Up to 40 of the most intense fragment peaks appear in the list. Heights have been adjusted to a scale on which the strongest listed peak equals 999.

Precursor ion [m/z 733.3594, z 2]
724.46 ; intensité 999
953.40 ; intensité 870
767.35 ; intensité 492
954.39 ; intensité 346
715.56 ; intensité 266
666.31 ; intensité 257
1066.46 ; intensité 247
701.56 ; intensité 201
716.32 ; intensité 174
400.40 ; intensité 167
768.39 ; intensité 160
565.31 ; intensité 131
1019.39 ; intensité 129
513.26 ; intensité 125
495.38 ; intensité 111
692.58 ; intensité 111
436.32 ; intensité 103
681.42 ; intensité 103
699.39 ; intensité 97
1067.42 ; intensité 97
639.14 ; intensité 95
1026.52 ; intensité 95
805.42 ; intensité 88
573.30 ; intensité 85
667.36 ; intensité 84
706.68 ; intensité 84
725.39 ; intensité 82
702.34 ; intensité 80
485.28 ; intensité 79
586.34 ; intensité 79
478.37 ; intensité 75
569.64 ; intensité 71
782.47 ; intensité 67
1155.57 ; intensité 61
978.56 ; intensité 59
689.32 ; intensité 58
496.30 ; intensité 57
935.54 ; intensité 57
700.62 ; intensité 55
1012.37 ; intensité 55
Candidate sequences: {"IGTQIWTTENM(ox)R": "99%"}
Mods: oxidation on M11 | Error: +0.8 ppm | Intensity explained: 70% | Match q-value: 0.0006 | Order taken from the database: I1-Q4, N10-R12
Ions assigned:
ion	m/z
b4+	400.40
y3+	436.32
a5+	485.28
b5-H2O+	495.38
b5+	513.26
y4+	565.31
y5+	666.31
y5+ isotope	667.36
b6-H2O+	681.42
b6+	699.39
precursor-H2O++	724.46
y6+	767.35
y6+ isotope	768.39
b7-H2O+	782.47
y7-H2O+	935.54
y7+	953.40
y7+ isotope	954.39
b9-H2O+	1012.37
y8+	1066.46
y8+ isotope	1067.42

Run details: Species listed for the study: Bathymodiolus thermophilus and Bathymodiolus azoricus. Experimental condition: material: gill tissue. The proteins underwent trypsin digestion. Fragment masses are of low resolution, good to about 0.5 m/z.